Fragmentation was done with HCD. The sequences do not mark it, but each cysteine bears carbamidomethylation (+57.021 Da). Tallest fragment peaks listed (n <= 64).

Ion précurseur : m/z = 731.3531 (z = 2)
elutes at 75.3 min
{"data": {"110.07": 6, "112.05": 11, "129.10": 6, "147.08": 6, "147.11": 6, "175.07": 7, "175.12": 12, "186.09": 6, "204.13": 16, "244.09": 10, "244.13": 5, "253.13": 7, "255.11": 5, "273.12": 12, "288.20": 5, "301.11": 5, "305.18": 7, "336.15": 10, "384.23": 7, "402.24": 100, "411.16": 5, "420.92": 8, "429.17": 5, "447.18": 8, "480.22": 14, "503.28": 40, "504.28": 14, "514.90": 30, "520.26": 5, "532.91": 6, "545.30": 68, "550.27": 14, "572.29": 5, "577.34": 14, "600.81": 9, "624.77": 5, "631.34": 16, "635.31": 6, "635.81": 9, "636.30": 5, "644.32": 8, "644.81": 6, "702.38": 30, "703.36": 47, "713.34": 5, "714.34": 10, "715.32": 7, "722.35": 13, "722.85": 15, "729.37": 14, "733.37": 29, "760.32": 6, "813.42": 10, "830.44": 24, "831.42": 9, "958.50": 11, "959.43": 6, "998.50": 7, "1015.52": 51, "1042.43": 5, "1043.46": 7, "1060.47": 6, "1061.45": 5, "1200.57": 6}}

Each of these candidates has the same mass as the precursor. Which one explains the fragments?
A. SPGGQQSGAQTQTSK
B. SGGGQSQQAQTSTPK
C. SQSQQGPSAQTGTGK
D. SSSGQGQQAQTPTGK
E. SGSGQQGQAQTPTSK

(D)
b and y ions matched: 1 for A, 1 for B, 3 for C, 17 for D and 1 for E.

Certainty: high, 99%
Fragment matches: 129.10 = y1-H2O | 147.08 = a2 | 147.11 = y1 | 175.07 = b2 | 186.09 = GQ internal | 204.13 = y2 | 244.09 = b3-H2O | 255.11 = SGQ-H2O internal | 273.12 = SGQ internal | 301.11 = b4-H2O | 305.18 = y3 | 384.23 = y4-H2O | 402.24 = y4 | 429.17 = b5-H2O | 447.18 = b5 | 503.28 = y5 | 572.29 = y11 2+ | 600.81 = y12 2+ | 631.34 = y6 | 635.31 = y13-H2O 2+ | 635.81 = y13-NH3 2+ | 644.32 = y13 2+ | 702.38 = y7 | 722.35 = parent-H2O 2+ | 722.85 = parent-NH3 2+ | 760.32 = b8 | 813.42 = y8-NH3 | 830.44 = y8 | 958.50 = y9 | 998.50 = y10-NH3 | 1015.52 = y10 | 1060.47 = b11